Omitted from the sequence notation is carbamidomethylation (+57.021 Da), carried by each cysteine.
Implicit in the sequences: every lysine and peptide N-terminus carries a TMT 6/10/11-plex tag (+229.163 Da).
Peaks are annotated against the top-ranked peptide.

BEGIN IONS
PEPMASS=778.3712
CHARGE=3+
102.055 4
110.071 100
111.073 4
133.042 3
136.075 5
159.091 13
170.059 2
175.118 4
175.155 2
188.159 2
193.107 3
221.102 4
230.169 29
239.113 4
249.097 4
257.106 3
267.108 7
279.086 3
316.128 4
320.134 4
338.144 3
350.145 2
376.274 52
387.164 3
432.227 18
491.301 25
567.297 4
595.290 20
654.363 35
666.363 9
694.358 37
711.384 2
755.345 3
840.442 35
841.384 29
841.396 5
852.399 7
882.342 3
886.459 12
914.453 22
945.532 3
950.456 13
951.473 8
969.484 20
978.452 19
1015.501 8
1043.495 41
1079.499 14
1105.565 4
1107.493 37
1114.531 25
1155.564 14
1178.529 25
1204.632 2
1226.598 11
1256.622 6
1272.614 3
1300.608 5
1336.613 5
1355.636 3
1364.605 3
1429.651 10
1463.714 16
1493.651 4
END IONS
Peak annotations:
376.274  y1
491.301  y2
654.363  y3
840.442  y4
969.484  y5
1155.564  y6
1226.598  y7
1355.636  y8
432.227  b2
595.290  b3
694.358  b4
841.396  b5
978.452  b6
1107.493  b7
1178.529  b8
1364.605  b9
1493.651  b10
951.473  y5-H2O
914.453  b6-CH4SO
1043.495  b7-CH4SO
1114.531  b8-CH4SO
1300.608  b9-CH4SO
1429.651  b10-CH4SO
567.297  a3
666.363  a4
950.456  a6
1079.499  a7
1336.613  a9
239.113  int. HE-CO
249.097  int. HE-H2O
267.108  int. HE
316.128  int. WE
320.134  int. HEA-H2O
338.144  int. HEA
387.164  int. EAW
102.055  imm E
110.071  imm H
136.075  imm Y
159.091  imm W
230.169  tag ion
111.073  imm H 13C
Peptide matches:
- SDYVM[Oxidation]HEAWEWYDK (confidence 0.99)
Formula: C102[13C]8H151N21[15N]2O31S | Error: +1.8 ppm | Explained intensity: 85% | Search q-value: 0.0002 | Protein: Protein DD3-3 (NEMVEDRAFT_v1g237252, A7SGR6) | Species: Nematostella vectensis | Precursor neutral mass: 2332.092 Da

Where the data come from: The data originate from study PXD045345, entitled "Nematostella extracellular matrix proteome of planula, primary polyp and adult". The sample was obtained from Nematostella vectensis. Sample details: material: decellularized mesoglea (extracellular matrix). Proteolytic enzyme: trypsin. Acquisition instrument: Q Exactive.